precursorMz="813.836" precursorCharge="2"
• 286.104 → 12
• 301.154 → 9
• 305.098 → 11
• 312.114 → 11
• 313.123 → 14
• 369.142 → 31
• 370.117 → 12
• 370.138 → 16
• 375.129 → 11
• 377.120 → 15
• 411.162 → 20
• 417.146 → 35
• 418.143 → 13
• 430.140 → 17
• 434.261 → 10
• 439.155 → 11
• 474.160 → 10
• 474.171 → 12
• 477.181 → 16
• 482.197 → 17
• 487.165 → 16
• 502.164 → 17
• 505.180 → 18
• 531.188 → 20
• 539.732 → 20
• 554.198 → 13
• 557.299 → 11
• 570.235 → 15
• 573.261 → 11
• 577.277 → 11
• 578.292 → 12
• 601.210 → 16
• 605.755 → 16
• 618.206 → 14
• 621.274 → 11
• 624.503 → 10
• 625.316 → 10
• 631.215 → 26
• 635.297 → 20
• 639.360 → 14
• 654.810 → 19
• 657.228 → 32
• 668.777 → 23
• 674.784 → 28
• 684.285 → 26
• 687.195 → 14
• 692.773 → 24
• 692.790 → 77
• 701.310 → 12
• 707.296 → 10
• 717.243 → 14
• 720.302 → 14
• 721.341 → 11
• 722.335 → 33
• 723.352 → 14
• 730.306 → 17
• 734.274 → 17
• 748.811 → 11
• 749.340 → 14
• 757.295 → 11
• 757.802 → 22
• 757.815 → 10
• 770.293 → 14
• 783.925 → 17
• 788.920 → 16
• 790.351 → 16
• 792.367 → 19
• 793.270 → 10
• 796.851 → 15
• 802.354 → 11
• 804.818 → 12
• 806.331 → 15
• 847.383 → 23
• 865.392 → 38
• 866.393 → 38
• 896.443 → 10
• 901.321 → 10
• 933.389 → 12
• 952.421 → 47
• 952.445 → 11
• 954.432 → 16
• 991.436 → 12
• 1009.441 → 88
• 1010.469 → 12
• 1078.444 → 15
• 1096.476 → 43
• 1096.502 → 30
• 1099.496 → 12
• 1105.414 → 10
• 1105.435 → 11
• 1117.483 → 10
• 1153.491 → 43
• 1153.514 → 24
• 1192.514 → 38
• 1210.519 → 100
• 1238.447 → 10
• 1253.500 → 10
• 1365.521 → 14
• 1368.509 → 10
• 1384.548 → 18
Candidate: none found

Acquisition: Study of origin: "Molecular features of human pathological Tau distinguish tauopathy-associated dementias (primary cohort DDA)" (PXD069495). The material is from Homo sapiens. The sample: material: cerebral cortex; clinical group: Alzheimer disease; extract: sarkosyl-insoluble fraction. Protease for the digest: trypsin. Analysis was carried out on timsTOF Pro.